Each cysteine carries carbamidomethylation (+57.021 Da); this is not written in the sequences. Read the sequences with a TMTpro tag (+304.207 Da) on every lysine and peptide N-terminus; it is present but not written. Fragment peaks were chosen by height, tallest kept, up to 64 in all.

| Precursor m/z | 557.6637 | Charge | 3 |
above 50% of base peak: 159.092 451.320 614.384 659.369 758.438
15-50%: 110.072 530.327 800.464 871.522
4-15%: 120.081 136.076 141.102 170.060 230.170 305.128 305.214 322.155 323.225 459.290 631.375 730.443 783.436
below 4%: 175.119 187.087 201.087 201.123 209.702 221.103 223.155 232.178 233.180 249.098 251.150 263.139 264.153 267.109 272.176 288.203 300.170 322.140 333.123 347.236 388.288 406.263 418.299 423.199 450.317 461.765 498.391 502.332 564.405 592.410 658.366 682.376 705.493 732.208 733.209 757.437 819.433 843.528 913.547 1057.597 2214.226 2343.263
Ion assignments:
- y1+, 451.32
- y2+, 614.38
- y3+, 800.46
- y4+, 913.55
- b2+, 459.29
- b3+, 530.33
- b4+, 659.37
- b5+, 758.44
- b6+, 871.52
- b7+, 1057.60
- y3-NH3+, 783.44
- a3+, 502.33
- a4+, 631.38
- a5+, 730.44
- a6+, 843.53
- int AE, 201.09
- int IW-CO, 272.18
- int IW, 300.17
- immonium Y, 136.08
- immonium W, 159.09
- cleaved tag, 305.21
Likeliest peptide: PGAEVIWYK (99%)
Mods: only the fixed ones | Calculated monoisotopic mass: 1669.9689 Da | Error: +0.2 ppm | Source protein: Titin (TTN, Q8WZ42) | Observed mass: 1669.969 Da

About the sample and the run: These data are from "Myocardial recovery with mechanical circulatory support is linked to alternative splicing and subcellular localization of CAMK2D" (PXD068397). Sample organism: Homo sapiens. Enzyme used for proteolysis: trypsin. Mass spectrometer used: Q Exactive HF-X. Peaks come from MaxQuant's processed lists, in which most multiply charged fragments are given as 1+.